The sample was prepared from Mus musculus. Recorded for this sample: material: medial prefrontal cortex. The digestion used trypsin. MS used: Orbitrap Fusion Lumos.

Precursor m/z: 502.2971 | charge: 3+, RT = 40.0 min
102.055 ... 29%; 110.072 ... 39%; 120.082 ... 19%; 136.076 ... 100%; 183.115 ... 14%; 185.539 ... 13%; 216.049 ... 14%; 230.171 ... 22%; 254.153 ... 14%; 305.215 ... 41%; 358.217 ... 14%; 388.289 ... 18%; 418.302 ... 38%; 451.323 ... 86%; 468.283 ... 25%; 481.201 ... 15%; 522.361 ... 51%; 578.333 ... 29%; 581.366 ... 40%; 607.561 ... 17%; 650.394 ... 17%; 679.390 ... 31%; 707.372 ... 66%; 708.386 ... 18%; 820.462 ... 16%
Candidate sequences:
1. [TMTpro]-LC[Carbamidomethyl]ELYAK[TMTpro], probability 50%
2. [TMTpro]-IC[Carbamidomethyl]ELYAK[TMTpro], probability 50%
These differ only by I and L, which have the same mass.
Observed mass: 1503.869 Da
Peak labels under the best match:
102.055 ... 29% "imm E"; 110.072 ... 39% "?"; 120.082 ... 19% "?"; 136.076 ... 100% "imm Y"; 183.115 ... 14% "?"; 185.539 ... 13% "?"; 216.049 ... 14% "?"; 230.171 ... 22% "?"; 254.153 ... 14% "?"; 305.215 ... 41% "whole tag"; 358.217 ... 14% "?"; 388.289 ... 18% "?"; 418.302 ... 38% "b1"; 451.323 ... 86% "y1"; 468.283 ... 25% "?"; 481.201 ... 15% "?"; 522.361 ... 51% "y2"; 578.333 ... 29% "b2"; 581.366 ... 40% "?"; 607.561 ... 17% "?"; 650.394 ... 17% "?"; 679.390 ... 31% "?"; 707.372 ... 66% "b3"; 708.386 ... 18% "?"; 820.462 ... 16% "b4"